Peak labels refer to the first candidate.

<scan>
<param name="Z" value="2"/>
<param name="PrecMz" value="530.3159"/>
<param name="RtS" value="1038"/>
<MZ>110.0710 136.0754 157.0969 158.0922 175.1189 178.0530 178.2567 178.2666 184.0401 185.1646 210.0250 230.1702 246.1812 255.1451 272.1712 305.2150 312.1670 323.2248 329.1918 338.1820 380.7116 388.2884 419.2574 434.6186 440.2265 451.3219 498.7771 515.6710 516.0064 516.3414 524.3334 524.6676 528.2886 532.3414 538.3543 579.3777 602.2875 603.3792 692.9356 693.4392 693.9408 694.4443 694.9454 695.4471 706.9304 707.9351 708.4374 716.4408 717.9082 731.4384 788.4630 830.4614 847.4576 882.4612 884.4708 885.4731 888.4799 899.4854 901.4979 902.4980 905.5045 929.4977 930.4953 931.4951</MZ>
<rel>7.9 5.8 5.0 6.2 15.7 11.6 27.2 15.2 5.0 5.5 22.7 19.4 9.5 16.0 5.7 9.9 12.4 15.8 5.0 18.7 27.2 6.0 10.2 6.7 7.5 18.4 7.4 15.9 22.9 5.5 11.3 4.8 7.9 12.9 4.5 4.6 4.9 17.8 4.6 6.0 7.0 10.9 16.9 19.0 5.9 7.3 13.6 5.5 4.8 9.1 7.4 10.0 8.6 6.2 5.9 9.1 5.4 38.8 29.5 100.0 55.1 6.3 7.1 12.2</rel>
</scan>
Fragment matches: 175.1189 (y1); 272.1712 (y2); 329.1918 (y3); 528.2886 (y5); 419.2574 (b1); 532.3414 (b2); 603.3792 (b3); 731.4384 (b4); 788.4630 (b5); 158.0922 (y1-NH3); 255.1451 (y2-NH3); 312.1670 (y3-NH3); 440.2265 (y4-NH3); 305.2150 (whole tag)
Rank 1: (tmtpro)-NLAQGPR
Match probability: 99%
Mods: a TMTpro tag on the N-terminus
Molecular formula: C39[13C]7H79N13[15N]2O13
Theoretical neutral mass: 1058.6157 Da
Precursor error: +1.4 ppm
Share of listed intensity explained: 17%
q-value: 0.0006
Protein: RING finger and CHY zinc finger domain-containing protein 1 (Rchy1, Q9CR50)

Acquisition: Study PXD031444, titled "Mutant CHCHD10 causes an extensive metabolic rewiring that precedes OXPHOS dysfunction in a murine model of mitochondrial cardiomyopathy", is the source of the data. Organism of origin: Mus musculus. The sample: material: heart. The digestion used trypsin. Spectra were acquired by HCD fragmentation; the instrument was Orbitrap Fusion Lumos.